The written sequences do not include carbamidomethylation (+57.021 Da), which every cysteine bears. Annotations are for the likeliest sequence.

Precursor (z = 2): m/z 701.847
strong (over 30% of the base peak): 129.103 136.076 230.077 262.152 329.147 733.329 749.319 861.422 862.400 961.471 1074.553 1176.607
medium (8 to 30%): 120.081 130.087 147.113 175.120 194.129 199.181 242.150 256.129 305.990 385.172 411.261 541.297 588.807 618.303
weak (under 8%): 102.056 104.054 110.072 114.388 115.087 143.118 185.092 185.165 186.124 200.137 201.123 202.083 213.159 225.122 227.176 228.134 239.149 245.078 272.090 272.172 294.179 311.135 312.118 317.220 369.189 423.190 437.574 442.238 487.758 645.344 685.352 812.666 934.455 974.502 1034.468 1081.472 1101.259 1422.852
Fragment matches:
mz,ion
175.120,y1
262.152,y2
749.319,y7
862.400,y8
961.471,y9
1074.553,y10
230.077,b2
329.147,b3
541.297,b5
423.190,y8-NH3++
311.135,b3-H2O
312.118,b3-NH3
202.083,a2
185.165,internal VI-CO
213.159,internal VI
Proposed peptide: NDVIVLGNSNDSR (confidence 50%); alternatively NDVLVLGNSNDSR (confidence 50%)
Precursor neutral mass: 1401.679 Da

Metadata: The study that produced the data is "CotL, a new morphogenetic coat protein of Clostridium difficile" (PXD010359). The sample was taken from Clostridioides difficile 630. Recorded for this sample: strain: 630; material: spores; extract: total spore proteins, urea 8 M. Proteolytic enzyme: trypsin. Which instrument and fragmentation? Q Exactive HF and HCD.